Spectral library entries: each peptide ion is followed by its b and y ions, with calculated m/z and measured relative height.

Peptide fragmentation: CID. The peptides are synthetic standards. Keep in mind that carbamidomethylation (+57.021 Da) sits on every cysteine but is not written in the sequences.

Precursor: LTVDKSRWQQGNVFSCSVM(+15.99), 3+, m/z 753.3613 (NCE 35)
265.122 1 y2
352.154 1 y3
512.184 2 y4
557.329 2 b5
599.216 4 y5
621.833 3 b10 2+
650.344 2 b11 2+
707.365 1 b12 2+
830.434 15 b14 2+
851.377 1 y14 2+
873.950 12 b15 2+
953.965 11 b16 2+
997.481 17 b17 2+
1016.418 1 y9
1022.472 4 y17 2+
1047.015 100 b18 2+

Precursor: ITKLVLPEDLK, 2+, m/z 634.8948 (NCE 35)
215.139 8 b2
260.197 32 y2
343.234 23 b3
357.705 4 y6 2+
375.224 13 y3
383.265 2 b7 2+
407.239 4 y7 2+
447.787 2 b8 2+
456.318 51 b4
504.266 21 y4
505.300 9 b9 2+
527.829 79 y9 2+
555.386 42 b5
561.842 9 b10 2+
578.353 23 y10 2+
601.319 85 y5
668.471 47 b6
714.403 79 y6
765.523 6 b7
813.472 100 y7
894.566 8 b8
926.556 64 y8
1009.593 60 b9
1054.651 13 y9
1122.677 15 b10

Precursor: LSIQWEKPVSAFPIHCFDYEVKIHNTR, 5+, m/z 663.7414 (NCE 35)
201.123 2 b2
314.207 2 b3
390.210 2 y3
425.554 3 y10 3+
434.262 8 y7 2+
442.266 5 b4
443.245 3 b7 2+
474.577 3 y11 3+
491.771 3 b8 2+
498.783 2 y8 2+
527.268 6 y4
541.306 5 b9 2+
573.607 6 y13 3+
578.651 8 b15 3+
580.315 12 y9 2+
584.822 3 b10 2+
611.302 8 y14 3+
620.340 11 b11 2+
628.345 9 b5
631.994 8 b16 3+
637.828 8 y10 2+
640.353 19 y5
643.653 27 y15 3+
681.017 3 b17 3+
692.676 12 y16 3+
693.874 6 b12 2+
711.362 6 y11 2+
716.355 11 y17 3+
719.359 100 b18 3+
742.401 5 b13 2+
745.365 42 y18 3+
757.388 8 b6
768.448 6 y6
773.714 5 b19 3+
778.388 11 y19 3+
791.378 9 y12 2+
798.943 6 b14 2+
810.739 47 y20 3+
849.751 5 b21 3+
853.437 5 y21 3+
859.907 8 y13 2+
867.516 2 y7
885.483 6 b7
896.451 5 y22 3+
916.449 2 y14 2+
930.144 3 b23 3+
964.975 9 y15 2+
1001.164 2 y24 3+
1038.510 2 y16 2+
1078.535 3 b18 2+
1117.544 3 y18 2+
1168.636 2 b10

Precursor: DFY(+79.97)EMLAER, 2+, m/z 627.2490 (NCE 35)
263.103 13 b2
304.162 23 y2
375.199 100 y3
488.283 58 y4
496.201 5 y7 2+
506.132 27 b3
569.736 14 y8 2+
619.323 35 y5
635.175 12 b4
748.366 55 y6
766.215 32 b5
879.299 53 b6
950.337 22 b7
991.395 100 y7
1079.379 19 b8

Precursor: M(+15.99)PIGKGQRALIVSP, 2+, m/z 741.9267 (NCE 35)
245.095 2 b2
358.180 6 b3
364.692 1 b7 2+
415.255 2 y4
442.742 1 b8 2+
478.261 5 b9 2+
528.339 2 y5
534.830 5 y10 2+
543.296 3 b5
563.341 1 y11 2+
591.345 24 b11 2+
600.317 3 b6
619.883 4 y12 2+
640.879 50 b12 2+
668.409 3 y13 2+
684.395 100 b13 2+
728.376 2 b7
883.536 1 y8
884.477 2 b8
940.557 9 y9
955.514 2 b9
1068.652 7 y10
1125.674 7 y11
1181.682 4 b11
1280.751 3 b12

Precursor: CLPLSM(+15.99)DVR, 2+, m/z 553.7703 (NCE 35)
274.122 32 b2
389.214 1 y3
484.259 2 b4
536.250 7 y4
623.282 5 y5
736.366 1 y6
833.353 100 b7
932.422 2 b8

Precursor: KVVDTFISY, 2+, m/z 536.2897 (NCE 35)
182.081 24 y1
269.113 66 y2
327.239 10 b3
382.197 7 y3
402.237 2 b7 2+
442.266 5 b4
445.753 12 b8 2+
529.266 7 y4
543.314 5 b5
630.313 3 y5
690.382 12 b6
745.340 9 y6
803.466 100 b7
844.409 3 y7
890.498 46 b8